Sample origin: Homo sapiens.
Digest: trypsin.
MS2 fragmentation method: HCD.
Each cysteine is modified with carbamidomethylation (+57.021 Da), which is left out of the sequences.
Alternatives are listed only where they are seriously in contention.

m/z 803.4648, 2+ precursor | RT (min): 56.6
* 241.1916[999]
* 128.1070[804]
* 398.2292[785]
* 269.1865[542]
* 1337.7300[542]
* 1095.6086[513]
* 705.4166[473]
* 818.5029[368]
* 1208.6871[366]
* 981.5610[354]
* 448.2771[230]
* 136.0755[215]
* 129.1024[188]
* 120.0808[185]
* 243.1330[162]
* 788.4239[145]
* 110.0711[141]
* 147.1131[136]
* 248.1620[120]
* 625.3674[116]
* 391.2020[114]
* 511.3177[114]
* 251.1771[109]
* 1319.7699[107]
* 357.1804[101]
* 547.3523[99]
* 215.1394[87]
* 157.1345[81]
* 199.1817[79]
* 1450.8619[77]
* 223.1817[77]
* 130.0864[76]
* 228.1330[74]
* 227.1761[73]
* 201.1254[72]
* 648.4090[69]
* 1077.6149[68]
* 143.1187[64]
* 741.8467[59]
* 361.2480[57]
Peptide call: (+42.01)-LIELNYLGTVSLTK, probability 90%
Chemical formula: C74H124N16O23
Calculated monoisotopic mass: 1604.9025 Da
Share of listed intensity explained: 89%
From protein: Dehydrogenase/reductase SDR family member 7 (DHRS7, Q9Y394)
Position in protein: 158-171
Species: Homo sapiens
Peak assignments: a1 128.1070; y1-H2O 129.1024; y1-NH3 130.0864; immonium Y 136.0755; y1 147.1131; int TV 201.1254; int LT 215.1394; int LN 228.1330; a2 241.1916; int IE 243.1330; y2 248.1620; b2-H2O 251.1771; b2 269.1865; int ELN 357.1804; y3 361.2480; int LNY 391.2020; b3 398.2292; y4 448.2771; b4 511.3177; y5 547.3523; b5 625.3674; y7 705.4166; b6 788.4239; y8 818.5029; y9 981.5610; y10-H2O 1077.6149; y10 1095.6086; y11 1208.6871; y12 1337.7300